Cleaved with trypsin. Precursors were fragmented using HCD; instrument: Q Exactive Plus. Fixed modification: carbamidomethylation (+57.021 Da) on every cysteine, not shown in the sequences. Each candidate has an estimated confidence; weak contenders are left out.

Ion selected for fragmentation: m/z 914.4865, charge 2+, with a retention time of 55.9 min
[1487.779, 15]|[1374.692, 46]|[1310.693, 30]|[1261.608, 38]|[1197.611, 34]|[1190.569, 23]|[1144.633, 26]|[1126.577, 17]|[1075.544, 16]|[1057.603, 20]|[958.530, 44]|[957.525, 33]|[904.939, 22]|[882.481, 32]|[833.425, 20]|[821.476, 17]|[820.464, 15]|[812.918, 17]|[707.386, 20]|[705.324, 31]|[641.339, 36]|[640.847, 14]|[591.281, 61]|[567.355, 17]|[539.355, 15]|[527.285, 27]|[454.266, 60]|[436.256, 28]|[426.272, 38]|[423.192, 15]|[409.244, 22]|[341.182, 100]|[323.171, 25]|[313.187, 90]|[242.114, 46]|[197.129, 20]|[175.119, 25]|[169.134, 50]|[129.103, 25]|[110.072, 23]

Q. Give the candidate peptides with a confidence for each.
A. SGPVILADEIKNPAM[Oxidation]EK
Match confidence: almost certain
Other candidates: none found

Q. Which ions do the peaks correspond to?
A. y1-H2O+ 129.10; int. PV-CO 169.13; int. PV 197.13; b3+ 242.11; a4+ 313.19; b4-H2O+ 323.17; b4+ 341.18; y3+ 423.19; a5+ 426.27; b5-H2O+ 436.26; b5+ 454.27; y5-CH4SO+ 527.29; a6+ 539.36; b6+ 567.36; y5+ 591.28; y6+ 705.32; y7+ 833.43; precursor-CH4SO++ 882.48; y9+ 1075.54; y10-CH4SO+ 1126.58; y10+ 1190.57; y11-CH4SO+ 1197.61; y11+ 1261.61; y12-CH4SO+ 1310.69; y12+ 1374.69; y13+ 1487.78

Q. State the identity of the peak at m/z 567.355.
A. Peak m/z 567.355 -> b6+: the first 6 residues (SGPVIL), charge 1+.

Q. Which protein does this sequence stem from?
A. Arfaptin-1 (ARFIP1, P53367), residues 108 to 124.

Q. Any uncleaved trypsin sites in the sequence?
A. Yes: after K11 (1 in all).

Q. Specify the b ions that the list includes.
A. b3, b4, b5 and b6.